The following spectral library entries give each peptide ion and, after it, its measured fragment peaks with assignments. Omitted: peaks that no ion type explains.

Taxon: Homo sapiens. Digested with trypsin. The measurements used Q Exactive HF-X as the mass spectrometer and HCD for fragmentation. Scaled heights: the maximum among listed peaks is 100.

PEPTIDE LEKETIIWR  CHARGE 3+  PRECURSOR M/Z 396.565
-----
mz=84.045 int=3 = immonium E-H2O
mz=84.081 int=13 = immonium K-NH3
mz=86.097 int=100 = immonium L/I
mz=102.056 int=2 = immonium E
mz=159.092 int=4 = immonium W
mz=175.119 int=19 = y1+
mz=215.139 int=6 = a2+
mz=237.645 int=4 = y3++
mz=240.134 int=8 = int(EK-H2O)
mz=243.134 int=3 = b2+
mz=258.145 int=3 = int(EK)
mz=344.170 int=4 = y2-NH3+
mz=361.198 int=32 = y2+
mz=472.279 int=2 = int(KETI)
mz=474.283 int=40 = y3+
mz=573.325 int=3 = a5+
mz=583.311 int=4 = b5-H2O+
mz=587.367 int=5 = y4+
mz=601.321 int=7 = b5+
mz=688.416 int=4 = y5+
mz=714.403 int=2 = b6+
mz=817.458 int=6 = y6+
-----
Confidence: firm, 99%

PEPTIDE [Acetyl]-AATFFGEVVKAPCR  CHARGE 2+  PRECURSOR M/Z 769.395
-----
mz=120.081 int=59 = immonium F
mz=175.119 int=21 = y1+
mz=185.092 int=44 = b2+
mz=221.128 int=12 = int(TF-CO)
mz=249.123 int=14 = int(TF)
mz=258.144 int=17 = a3+
mz=268.128 int=100 = b3-H2O+
mz=286.139 int=73 = b3+
mz=375.180 int=32 = y3+
mz=415.197 int=75 = b4-H2O+
mz=433.209 int=33 = b4+
mz=446.218 int=34 = y4+
mz=479.760 int=10 = y9++
mz=553.293 int=25 = y10++
mz=574.315 int=27 = y5+
mz=580.276 int=11 = b5+
mz=626.826 int=16 = y11++
mz=637.297 int=7 = b6+
mz=673.378 int=41 = y6+
mz=677.352 int=16 = y12++
mz=712.870 int=10 = y13++
mz=760.385 int=9 = parent-H2O++
mz=772.449 int=27 = y7+
mz=901.483 int=11 = y8+
mz=958.510 int=83 = y9+
mz=1105.585 int=61 = y10+
mz=1252.650 int=26 = y11+
mz=1353.705 int=8 = y12+
-----
Confidence: firm, 99%

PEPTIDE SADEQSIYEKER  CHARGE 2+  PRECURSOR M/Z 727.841
-----
mz=131.081 int=59 = a2+
mz=159.076 int=62 = b2+
mz=175.119 int=54 = y1+
mz=217.081 int=14 = int(DE-CO)
mz=245.077 int=47 = int(DE)
mz=274.103 int=74 = b3+
mz=304.161 int=25 = y2+
mz=373.132 int=13 = int(DEQ)
mz=403.144 int=25 = b4+
mz=432.253 int=25 = y3+
mz=518.255 int=14 = y8-NH3++
mz=561.297 int=21 = y4+
mz=582.288 int=18 = y9-H2O++
mz=591.286 int=16 = y9++
mz=648.801 int=25 = y10++
mz=718.830 int=18 = parent-H2O++
mz=719.330 int=32 = parent-NH3++
mz=724.362 int=68 = y5+
mz=837.437 int=31 = y6+
mz=924.480 int=100 = y7+
mz=1052.537 int=36 = y8+
mz=1181.583 int=12 = y9+
-----
Confidence: firm, 99%

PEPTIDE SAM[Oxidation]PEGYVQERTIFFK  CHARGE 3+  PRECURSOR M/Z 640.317
-----
mz=136.075 int=34 = immonium Y
mz=147.113 int=34 = y1+
mz=159.076 int=31 = b2+
mz=199.107 int=17 = int(PE-CO)
mz=227.103 int=14 = int(PE)
mz=242.112 int=14 = b3-CH4SO+
mz=284.123 int=9 = int(PEG)
mz=294.181 int=24 = y2+
mz=306.111 int=13 = b3+
mz=441.251 int=13 = y3+
mz=538.613 int=10 = y13+++
mz=618.986 int=15 = parent-CH4SO+++
mz=655.374 int=13 = y5+
mz=694.370 int=20 = y11++
mz=758.885 int=14 = y12++
mz=807.417 int=100 = y13++
mz=1068.580 int=10 = y8+
-----
Confidence: firm, 99%